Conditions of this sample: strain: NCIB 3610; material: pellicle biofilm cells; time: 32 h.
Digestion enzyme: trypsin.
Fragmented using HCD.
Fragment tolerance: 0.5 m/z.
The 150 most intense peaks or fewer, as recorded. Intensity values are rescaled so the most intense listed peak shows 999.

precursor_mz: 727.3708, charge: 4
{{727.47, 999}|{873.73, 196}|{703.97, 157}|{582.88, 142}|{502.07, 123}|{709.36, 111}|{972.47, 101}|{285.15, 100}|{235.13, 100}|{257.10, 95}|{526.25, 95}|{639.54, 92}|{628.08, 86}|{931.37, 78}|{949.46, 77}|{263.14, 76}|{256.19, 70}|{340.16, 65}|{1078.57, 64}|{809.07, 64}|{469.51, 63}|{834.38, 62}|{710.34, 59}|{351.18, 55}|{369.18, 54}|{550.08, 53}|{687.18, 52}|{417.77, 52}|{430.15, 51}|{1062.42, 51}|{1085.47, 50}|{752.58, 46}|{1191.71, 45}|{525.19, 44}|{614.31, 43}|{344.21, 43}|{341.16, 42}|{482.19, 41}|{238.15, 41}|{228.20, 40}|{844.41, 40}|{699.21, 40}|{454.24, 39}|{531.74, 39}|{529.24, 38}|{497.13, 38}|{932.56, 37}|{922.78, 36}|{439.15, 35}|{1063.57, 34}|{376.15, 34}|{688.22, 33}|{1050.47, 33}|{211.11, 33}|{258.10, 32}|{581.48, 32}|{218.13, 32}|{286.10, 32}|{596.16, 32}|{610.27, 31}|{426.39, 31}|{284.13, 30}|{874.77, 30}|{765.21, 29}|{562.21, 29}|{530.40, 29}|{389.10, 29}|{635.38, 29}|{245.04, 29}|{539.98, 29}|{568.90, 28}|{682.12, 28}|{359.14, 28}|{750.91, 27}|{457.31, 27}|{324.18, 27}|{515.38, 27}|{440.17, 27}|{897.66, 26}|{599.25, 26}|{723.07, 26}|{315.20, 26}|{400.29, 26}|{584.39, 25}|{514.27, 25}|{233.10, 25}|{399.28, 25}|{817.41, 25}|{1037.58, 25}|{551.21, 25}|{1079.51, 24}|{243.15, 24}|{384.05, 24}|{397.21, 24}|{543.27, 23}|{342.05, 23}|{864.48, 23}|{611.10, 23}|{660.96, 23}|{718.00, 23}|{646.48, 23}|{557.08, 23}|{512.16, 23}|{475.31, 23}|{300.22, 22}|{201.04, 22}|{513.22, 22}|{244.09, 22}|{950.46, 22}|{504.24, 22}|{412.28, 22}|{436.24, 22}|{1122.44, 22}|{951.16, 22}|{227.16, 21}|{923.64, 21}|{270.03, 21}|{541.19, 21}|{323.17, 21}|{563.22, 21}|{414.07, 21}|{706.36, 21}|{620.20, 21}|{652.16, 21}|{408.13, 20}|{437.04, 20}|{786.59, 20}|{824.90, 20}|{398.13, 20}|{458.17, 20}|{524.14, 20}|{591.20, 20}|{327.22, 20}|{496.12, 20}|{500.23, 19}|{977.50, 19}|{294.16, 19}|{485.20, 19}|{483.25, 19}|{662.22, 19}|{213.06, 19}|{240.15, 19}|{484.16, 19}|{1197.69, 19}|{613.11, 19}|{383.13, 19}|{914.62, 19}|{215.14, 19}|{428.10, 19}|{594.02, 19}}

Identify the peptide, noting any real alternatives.
HFGDSDRVHLIEPLEVIDFHNFAAK - 0.99

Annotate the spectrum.
y2 (218.13); a2 (257.10); b2 (285.15); y4 (436.24); b4 (457.31); b13+++ (502.07); b5-H2O or b9++ (526.25); b10++ or b15+++ (582.88); b11++ (639.54); b12++ (703.97); y13++ (750.91); b13++ (752.58); b14++ (809.07); y7 (834.38); b15++ or b22+++ (873.73); y8 (949.46); y8 M+1 (950.46); y9 (1062.42); y9 M+1 (1063.57)

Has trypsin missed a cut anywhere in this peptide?
Yes; the enzyme missed 1, after R7.

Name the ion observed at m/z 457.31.
m/z 457.31, ion b4, the first 4 residues (HFGD), charge 1+.

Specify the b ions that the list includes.
b2, b4, b11, b12, b13 and b14.

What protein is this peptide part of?
UDP-N-acetylglucosamine 2-epimerase (mnaA, P39131), residues 252 to 276.